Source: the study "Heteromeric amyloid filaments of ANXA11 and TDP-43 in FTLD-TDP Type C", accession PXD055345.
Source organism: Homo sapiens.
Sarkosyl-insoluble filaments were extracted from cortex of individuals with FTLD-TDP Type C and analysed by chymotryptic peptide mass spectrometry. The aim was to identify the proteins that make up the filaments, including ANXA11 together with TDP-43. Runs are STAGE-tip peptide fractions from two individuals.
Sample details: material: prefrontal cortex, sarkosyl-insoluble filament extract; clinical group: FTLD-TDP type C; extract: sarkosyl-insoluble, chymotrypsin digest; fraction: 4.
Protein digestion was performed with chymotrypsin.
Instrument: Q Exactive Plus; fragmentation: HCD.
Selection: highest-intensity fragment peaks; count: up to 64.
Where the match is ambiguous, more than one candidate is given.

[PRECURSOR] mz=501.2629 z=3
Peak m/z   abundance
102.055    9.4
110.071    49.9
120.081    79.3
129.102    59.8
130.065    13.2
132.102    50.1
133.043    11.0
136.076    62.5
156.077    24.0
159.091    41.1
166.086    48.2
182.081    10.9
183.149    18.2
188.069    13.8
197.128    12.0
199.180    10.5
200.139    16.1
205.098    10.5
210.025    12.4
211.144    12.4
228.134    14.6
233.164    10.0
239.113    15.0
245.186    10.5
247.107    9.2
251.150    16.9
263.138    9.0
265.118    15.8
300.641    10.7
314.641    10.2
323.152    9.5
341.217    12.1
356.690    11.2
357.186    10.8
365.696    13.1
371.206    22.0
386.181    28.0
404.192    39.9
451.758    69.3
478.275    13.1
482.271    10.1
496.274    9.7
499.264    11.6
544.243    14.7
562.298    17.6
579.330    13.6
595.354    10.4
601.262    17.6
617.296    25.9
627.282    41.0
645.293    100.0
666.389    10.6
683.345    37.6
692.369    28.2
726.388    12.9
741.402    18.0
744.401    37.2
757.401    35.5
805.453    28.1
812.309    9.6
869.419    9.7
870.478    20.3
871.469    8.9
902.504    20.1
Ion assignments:
y1 +F	166.09
y3 +HT	404.19
y6 +NLI	744.40
b5	544.24
b6 +T	645.29
b6^2+	323.15
y3-H2O	386.18
y4-H2O	499.26
y6-H2O	726.39
b6-H2O	627.28
b6-NH3^2+	314.64
a6	617.30
internal INL	341.22
internal NLIH	478.28
H immonium	110.07
F immonium	120.08
ID: SARDNTINLIHTF, strong, 90%
PTMs: none
Chemical formula: C65H104N20O21
Calculated mass: 1500.7685 Da
Matched intensity: 36%
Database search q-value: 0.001
Source protein: Actin-related protein 2/3 complex subunit 2 (ARPC2, O15144)
Organism: Homo sapiens
Cleavage: one end was not made by the enzyme